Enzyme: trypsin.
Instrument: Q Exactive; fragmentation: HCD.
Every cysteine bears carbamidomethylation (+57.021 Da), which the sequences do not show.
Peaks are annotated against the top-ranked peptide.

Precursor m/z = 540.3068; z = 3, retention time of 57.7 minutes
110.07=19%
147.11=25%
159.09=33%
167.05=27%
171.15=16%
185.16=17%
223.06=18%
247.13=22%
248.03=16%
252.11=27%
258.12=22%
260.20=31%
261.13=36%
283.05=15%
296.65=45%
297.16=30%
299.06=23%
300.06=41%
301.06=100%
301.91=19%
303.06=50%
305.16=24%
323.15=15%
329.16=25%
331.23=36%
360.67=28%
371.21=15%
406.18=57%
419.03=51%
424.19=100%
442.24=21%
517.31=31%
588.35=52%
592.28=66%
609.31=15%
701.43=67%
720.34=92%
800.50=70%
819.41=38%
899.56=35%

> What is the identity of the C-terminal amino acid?
Lysine, i.e. K.

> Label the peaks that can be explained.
[(147.11, "y1+"), (260.20, "y2+"), (331.23, "y3+"), (517.31, "y4+"), (588.35, "y5+"), (701.43, "y6+"), (800.50, "y7+"), (899.56, "y8+"), (252.11, "b2+"), (323.15, "b3+"), (424.19, "b4+"), (261.13, "b5++"), (592.28, "b6+"), (296.65, "b6++"), (720.34, "b7+"), (360.67, "b7++"), (819.41, "b8+"), (406.18, "b4-H2O+"), (258.12, "int(AW)"), (297.16, "int(PAQ)"), (329.16, "int(AWA)"), (371.21, "int(LAW)"), (442.24, "int(LAWA)"), (110.07, "Imm-H"), (159.09, "Imm-W")]

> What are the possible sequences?
HNATPAQVVLAWALK, 99%

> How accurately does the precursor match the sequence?
Error -0.3 ppm vs. calculated m/z 540.3070.

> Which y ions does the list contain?
y1, y2, y3, y4, y5, y6, y7 and y8.

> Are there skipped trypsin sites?
Zero missed sites.